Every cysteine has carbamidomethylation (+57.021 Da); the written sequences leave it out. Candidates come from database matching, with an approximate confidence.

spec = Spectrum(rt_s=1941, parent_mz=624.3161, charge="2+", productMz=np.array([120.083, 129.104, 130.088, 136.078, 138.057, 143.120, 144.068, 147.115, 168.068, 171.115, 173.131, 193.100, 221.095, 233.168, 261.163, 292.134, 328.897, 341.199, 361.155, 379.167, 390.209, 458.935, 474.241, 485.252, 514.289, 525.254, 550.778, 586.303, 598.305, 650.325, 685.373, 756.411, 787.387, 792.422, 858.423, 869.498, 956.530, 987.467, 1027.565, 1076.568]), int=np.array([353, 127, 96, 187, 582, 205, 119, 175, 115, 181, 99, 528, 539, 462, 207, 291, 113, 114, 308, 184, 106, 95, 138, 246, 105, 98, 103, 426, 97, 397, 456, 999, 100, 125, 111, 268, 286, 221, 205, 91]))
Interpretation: FLEAHPNYEK
Estimated probability: 0.99
Mods: none; Molecular formula: C58H82N14O17; Calculated monoisotopic mass: 1246.5982 Da; Matched intensity: 28%; Bonds covered: 6 of 9; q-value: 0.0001
Labelled peaks: 233.168: a2, 650.325: y5, 120.083: imm. F, 987.467: y8, 261.163: b2, 136.078: imm. Y, 147.115: y1, 129.104: y1-H2O, 858.423: y7, 390.209: b3, 550.778: y9++, 787.387: y6, 598.305: b5, 130.088: y1-NH3
Probably mixed in: GYASIAVTGSHGK (2+), giving 221.095: b2, 292.134: b3, 341.199: y3, 379.167: b4, 485.252: y5, 586.303: y6, 685.373: y7, 756.411: y8, 869.498: y9, 956.530: y10, 1027.565: y11

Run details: Sample details: material: bacterial cells; medium: meat simulation medium; time: exponential growth phase. Proteolysis: trypsin. Fragmentation: HCD; instrument: Q Exactive HF-X.